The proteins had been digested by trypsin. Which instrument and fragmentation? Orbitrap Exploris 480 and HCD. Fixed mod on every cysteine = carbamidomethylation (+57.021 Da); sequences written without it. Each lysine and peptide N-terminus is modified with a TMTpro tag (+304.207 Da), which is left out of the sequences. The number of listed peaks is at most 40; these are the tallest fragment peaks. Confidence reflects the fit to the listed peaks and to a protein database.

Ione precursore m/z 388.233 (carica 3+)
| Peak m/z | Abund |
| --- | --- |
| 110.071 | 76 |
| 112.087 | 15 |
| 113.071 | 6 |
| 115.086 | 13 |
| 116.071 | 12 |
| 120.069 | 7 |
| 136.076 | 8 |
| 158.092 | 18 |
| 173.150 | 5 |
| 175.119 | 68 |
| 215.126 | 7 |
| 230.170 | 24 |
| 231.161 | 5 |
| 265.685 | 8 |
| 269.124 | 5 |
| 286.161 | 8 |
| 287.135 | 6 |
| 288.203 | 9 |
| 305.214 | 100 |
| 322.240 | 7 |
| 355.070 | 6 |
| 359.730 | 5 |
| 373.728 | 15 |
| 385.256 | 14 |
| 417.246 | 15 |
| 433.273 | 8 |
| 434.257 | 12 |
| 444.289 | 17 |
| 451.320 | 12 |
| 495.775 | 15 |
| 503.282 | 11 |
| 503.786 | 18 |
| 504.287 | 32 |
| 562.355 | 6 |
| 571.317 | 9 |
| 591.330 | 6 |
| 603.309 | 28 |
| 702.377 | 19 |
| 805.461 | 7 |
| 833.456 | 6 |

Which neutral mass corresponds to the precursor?
In daltons, 1161.677, from (m/z − 1.00728) × 3.

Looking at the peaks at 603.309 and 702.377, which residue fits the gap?
Spacing 99.068 -> valine (V), residue mass 99.068.

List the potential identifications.
1) RVGELER: 0.95

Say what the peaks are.
intact tag = 305.214 | y1 = 175.119 | y5 = 603.309 | y6 = 702.377 | y1-NH3 = 158.092 | b4++ = 373.728 | imm R-NH3 = 112.087 | y3 = 417.246 | y2-NH3 = 287.135 | b1++ = 231.161

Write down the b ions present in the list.
b1 and b4.

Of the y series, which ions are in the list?
y1, y3, y5 and y6.

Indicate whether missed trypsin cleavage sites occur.
The number of missed sites is 1: after R1.